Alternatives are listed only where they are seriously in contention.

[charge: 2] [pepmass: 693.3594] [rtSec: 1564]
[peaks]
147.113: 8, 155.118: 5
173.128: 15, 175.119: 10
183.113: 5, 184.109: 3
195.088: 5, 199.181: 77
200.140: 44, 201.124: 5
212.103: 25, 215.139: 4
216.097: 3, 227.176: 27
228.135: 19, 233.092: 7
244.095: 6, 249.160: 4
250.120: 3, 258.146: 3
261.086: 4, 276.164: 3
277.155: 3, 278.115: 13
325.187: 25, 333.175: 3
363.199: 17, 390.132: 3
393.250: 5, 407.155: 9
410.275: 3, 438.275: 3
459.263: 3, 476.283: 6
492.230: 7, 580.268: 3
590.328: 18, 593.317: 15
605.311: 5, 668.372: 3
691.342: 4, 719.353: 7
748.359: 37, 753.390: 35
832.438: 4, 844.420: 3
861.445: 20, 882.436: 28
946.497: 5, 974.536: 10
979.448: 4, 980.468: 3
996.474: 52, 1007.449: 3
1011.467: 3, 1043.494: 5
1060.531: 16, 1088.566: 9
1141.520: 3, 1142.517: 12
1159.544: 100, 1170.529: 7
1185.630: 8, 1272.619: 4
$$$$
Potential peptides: {"LIYNEYNISTR": "confident"}
Modified residues: none; Molecular formula: C62H96N16O20; Theoretical neutral mass: 1384.6987 Da; Precursor mass error: +4.0 ppm; Explained intensity: 66%; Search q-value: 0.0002; Observed mass: 1384.704 Da
Marked peaks: internal IS-CO = 173.128 | y1+ = 175.119 | internal IS-H2O = 183.113 | a2+ = 199.181 | internal NI-CO = 200.140 | internal IS = 201.124 | internal NE-CO = 216.097 | b2+ = 227.176 | internal NI = 228.135 | internal NE = 244.095 | internal IY-CO = 249.160 | internal YN-CO = 250.120 | y2+ = 276.164 | internal IY = 277.155 | internal YN = 278.115 | y3+ = 363.199 | internal YNE = 407.155 | y4-NH3+ = 459.263 | y4+ = 476.283 | y9++ = 580.268 | y5+ = 590.328 | y6+ = 753.390 | y7+ = 882.436 | y8-NH3+ = 979.448 | y8+ = 996.474 | y9-H2O+ = 1141.520 | y9-NH3+ = 1142.517 | y9+ = 1159.544 | y10+ = 1272.619

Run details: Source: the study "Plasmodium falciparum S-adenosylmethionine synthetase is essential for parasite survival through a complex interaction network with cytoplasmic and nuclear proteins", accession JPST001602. Conditions of this sample: organism: Plasmodium falciparum; strain: NF54; extract: streptavidin pull-down of biotinylated proteins; method: nanoLC-MS/MS Orbitrap Exploris 480 DDA positive mode. Digestion protease: trypsin. Fragmentation was done with HCD.